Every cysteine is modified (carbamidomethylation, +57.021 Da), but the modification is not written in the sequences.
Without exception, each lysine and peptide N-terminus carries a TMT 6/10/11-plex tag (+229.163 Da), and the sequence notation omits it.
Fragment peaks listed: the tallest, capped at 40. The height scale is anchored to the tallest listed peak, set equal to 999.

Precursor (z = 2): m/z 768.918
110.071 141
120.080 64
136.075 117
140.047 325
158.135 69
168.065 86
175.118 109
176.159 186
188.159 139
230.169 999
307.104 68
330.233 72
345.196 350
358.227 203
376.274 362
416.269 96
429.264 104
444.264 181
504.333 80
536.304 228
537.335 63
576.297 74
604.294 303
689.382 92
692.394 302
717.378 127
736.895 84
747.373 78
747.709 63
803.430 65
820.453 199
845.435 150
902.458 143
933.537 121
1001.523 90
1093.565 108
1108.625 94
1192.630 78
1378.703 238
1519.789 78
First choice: DVCIQGVCK [high]
Mods: only the fixed ones
Elemental formula: C59[13C]8H115N15[15N]2O19S2
Calculated mass: 1535.8206 Da
Share of listed intensity explained: 62%
Cleavages seen: 8 of 8
Neutral mass: 1535.821 Da
Residues the ladder does not order: none
Annotated peaks:
376.274  y1
536.304  y2
692.394  y4
820.453  y5
933.537  y6
1093.565  y7
1192.630  y8
345.196  b1
444.264  b2
604.294  b3
717.378  b4
845.435  b5
902.458  b6
1001.523  b7
803.430  y5-NH3
416.269  a2
576.297  a3
689.382  a4
230.169  whole tag

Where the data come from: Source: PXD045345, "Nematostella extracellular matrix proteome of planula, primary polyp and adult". The origin of the sample is Nematostella vectensis. Sample details: material: decellularized mesoglea (extracellular matrix). The sample was digested using trypsin. The instrument used was Q Exactive.